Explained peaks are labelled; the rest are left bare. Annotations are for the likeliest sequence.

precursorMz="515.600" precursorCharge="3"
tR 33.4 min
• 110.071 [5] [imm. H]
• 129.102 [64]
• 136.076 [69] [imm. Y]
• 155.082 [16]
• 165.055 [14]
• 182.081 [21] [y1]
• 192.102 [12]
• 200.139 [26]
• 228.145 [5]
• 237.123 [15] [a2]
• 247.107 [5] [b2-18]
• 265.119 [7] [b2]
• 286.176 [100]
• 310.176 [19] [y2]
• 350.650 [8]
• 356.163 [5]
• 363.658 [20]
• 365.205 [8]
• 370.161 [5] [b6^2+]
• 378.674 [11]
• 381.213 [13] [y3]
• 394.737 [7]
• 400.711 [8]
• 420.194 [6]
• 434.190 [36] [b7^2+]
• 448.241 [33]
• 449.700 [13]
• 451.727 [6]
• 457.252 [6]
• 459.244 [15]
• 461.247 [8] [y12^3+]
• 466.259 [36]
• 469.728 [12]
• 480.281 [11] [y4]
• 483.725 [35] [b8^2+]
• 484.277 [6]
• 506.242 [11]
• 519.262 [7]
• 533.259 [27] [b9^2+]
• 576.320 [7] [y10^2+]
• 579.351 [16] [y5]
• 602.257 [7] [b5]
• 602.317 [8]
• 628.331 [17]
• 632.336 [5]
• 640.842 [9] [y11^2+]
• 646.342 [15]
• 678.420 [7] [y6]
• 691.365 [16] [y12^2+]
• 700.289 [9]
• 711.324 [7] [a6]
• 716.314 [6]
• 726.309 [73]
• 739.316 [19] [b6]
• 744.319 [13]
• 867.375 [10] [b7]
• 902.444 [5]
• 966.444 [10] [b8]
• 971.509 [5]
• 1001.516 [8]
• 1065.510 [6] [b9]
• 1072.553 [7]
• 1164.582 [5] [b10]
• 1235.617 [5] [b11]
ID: YTEHAHQVVVAKY (confidence 0.99)
PTMs: none | Elemental formula: C71H105N19O20 | Intensity explained: 39% | Bonds covered: 11 of 12 | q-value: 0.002 | Order taken from the database: H4-A5

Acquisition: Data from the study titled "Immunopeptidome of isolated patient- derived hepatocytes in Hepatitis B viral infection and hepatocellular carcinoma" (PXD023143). This one is from Homo sapiens. Recorded for this sample: extract: HLA-I bound peptides (immunoprecipitation). Digestion protocol: none (no protease). Spectra were recorded on Orbitrap Fusion Lumos using HCD fragmentation.